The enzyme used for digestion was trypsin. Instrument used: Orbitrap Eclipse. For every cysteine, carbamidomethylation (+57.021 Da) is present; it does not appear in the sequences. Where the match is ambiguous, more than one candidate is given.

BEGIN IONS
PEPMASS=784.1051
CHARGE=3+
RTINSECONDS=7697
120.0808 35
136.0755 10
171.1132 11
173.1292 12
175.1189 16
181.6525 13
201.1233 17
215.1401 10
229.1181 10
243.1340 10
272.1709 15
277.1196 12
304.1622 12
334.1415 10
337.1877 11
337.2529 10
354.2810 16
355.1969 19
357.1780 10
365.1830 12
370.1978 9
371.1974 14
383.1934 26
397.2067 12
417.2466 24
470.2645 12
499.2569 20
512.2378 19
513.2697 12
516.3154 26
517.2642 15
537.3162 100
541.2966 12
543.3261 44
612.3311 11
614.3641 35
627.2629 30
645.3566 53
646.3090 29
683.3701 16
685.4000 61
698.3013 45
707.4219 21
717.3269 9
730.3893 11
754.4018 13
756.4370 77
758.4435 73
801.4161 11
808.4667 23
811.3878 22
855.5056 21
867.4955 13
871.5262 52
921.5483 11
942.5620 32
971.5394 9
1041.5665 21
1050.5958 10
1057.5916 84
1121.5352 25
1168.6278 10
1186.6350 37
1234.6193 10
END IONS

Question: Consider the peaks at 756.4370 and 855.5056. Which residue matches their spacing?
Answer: Taking the difference yields 99.0686, in agreement with valine (V), residue mass 99.0684.

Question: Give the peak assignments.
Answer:
  171.1132 b(2)
  175.1189 y(1)
  272.1709 y(5)++
  357.1780 b(4)
  470.2645 b(5)
  541.2966 b(6)
  543.3261 y(5)
  612.3311 b(7)
  614.3641 y(6)
  683.3701 b(8)
  685.4000 y(7)
  754.4018 b(9)
  756.4370 y(8)
  855.5056 y(9)
  867.4955 b(10)
  1041.5665 y(11)

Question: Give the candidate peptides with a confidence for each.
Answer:
* VAADIAAAALLDTLDAVAAAPVTAR | confident, 99%

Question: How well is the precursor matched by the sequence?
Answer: Compared with the calculated m/z (784.1041), the error amounts to +1.3 ppm.

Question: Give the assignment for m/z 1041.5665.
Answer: m/z 1041.5665 corresponds to y(11), i.e. the last 11 residues (DAVAAAPVTAR), charge 1+.

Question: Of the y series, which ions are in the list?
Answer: y1, y5, y6, y7, y8, y9 and y11.

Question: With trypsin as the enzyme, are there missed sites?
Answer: It has none.